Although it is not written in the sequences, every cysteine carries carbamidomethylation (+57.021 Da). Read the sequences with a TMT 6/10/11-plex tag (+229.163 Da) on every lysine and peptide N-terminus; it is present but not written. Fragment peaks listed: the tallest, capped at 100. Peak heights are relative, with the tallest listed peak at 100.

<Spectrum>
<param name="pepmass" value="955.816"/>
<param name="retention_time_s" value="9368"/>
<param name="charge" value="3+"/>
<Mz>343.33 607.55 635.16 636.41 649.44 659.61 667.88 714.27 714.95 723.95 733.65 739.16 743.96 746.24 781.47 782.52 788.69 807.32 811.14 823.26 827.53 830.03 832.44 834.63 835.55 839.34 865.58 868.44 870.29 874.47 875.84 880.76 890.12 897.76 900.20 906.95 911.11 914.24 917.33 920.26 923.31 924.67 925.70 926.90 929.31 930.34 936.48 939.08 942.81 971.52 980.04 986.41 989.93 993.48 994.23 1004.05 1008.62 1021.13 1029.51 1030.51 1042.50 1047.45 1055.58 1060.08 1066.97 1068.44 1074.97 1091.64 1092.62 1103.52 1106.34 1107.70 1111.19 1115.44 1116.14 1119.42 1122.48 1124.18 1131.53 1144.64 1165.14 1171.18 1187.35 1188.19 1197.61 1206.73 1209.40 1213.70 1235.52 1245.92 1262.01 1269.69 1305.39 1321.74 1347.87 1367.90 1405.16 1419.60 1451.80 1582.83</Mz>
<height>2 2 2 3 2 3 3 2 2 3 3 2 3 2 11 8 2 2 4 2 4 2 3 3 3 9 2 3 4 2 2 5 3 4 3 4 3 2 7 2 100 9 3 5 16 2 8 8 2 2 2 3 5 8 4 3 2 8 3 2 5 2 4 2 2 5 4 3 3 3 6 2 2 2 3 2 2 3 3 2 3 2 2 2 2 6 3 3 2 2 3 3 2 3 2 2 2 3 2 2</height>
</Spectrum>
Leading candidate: IYEFPET(+79.97)DDEEENKLVK (secure)
Elemental formula: C117[13C]12H201N23[15N]3O44P
Cleavages seen: 4 of 16
Taxon: Mus musculus
Order not fixed by the main ion series: I1-E3, F4-E6, T7-D8, E10-K17
Peak assignments: 723.95 (y8²⁺), 781.47 (y9²⁺), 929.31 (y11²⁺), 1116.14 (y14²⁺), 1419.60 (b9), 1091.64 (b7-H3PO4), 839.34 (b11²⁺ or y10²⁺), 923.31 (precursor-H3PO4³⁺)

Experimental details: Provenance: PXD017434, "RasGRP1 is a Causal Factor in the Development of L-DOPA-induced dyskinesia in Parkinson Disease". Sample source (organism): Mus musculus. Experimental condition: material: striatum; treatment: L-DOPA; extract: phosphopeptide enrichment (Fe-NTA). The peptides result from digestion with trypsin. Fragmentation: CID; instrument: Orbitrap Fusion. The fragment scans are low resolution (about ±0.5 m/z).